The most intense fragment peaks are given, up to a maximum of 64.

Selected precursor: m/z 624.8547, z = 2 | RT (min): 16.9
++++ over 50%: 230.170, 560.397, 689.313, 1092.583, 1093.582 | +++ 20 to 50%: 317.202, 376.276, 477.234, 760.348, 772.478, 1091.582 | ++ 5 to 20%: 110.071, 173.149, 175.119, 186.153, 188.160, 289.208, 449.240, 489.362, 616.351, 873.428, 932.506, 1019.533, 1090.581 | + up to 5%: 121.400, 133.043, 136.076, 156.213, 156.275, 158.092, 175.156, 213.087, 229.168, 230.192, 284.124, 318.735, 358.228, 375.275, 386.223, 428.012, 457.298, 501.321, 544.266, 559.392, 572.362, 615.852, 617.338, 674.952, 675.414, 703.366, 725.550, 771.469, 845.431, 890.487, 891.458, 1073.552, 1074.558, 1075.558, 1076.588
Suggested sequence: (+229.16)-SC(+57.02)PDAIK(+229.16) 0.99
Elemental formula: C48[13C]8H95N11[15N]2O16S
Monoisotopic mass: 1247.6950 Da
Cleavages seen: 5 of 6
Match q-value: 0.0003
Observed mass: 1247.695 Da
Fragment matches: {"imm. C(cam)": 133.043, "internal PD": 213.087, "cleaved tag": 230.170, "internal PDA": 284.124, "a1": 289.208, "b1": 317.202, "y1": 376.276, "a2": 449.240, "b2": 477.234, "y2": 489.362, "y3": 560.397, "precursor-H2O++": 615.852, "b4": 689.313, "b5": 760.348, "y5": 772.478, "b6": 873.428, "y6": 932.506}

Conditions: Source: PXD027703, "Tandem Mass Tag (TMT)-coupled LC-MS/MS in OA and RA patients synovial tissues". Species: Homo sapiens. Sample conditions: run type: fraction series; material: synovial tissue; mixed groups: rheumatoid arthritis pools and osteoarthritis pools; extract: high pH reversed-phase peptide fraction. Cleavage enzyme: trypsin. Measured on Q Exactive (HCD).